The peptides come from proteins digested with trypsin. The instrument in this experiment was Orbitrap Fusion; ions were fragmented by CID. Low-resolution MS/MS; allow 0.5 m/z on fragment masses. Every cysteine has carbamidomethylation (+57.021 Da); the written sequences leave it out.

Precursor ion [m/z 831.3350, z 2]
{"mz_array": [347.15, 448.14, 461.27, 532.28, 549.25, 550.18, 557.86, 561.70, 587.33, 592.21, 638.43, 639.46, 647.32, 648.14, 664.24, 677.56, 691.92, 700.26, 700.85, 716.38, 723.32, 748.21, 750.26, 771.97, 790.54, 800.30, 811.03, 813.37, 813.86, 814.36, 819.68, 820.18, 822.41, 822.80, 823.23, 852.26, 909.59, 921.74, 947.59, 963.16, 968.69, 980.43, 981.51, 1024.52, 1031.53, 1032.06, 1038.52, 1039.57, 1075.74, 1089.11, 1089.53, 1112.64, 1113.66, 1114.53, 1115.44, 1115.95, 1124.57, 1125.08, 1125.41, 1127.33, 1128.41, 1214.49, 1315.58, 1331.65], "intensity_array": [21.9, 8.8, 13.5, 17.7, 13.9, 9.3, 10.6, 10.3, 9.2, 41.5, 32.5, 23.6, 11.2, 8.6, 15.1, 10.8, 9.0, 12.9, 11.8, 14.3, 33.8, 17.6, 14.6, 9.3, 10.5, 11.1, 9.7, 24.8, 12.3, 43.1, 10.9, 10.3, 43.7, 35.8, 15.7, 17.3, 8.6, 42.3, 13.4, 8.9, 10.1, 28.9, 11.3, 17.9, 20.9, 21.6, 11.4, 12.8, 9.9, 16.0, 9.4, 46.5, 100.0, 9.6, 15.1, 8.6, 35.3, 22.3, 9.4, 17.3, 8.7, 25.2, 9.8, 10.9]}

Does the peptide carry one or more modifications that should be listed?
No.

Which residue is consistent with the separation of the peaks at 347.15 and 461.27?
The gap is 114.12, which matches asparagine (N), residue mass 114.04.

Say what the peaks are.
y3 = 347.15 | y4 = 461.27 | y5 = 592.21 | y6 = 723.32 | y7 = 852.26 | y8 = 980.43 | y9 = 1127.33 | y10 = 1214.49 | y12^2 = 700.26 | b4 = 448.14 | b11 = 1315.58 | b6-H2O = 664.24 | p-H2O^2 = 822.41 | y8 iso1 = 981.51 | y9 iso1 = 1128.41

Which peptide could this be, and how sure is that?
FDGQSFQEMMNGDR (near certain, 99%)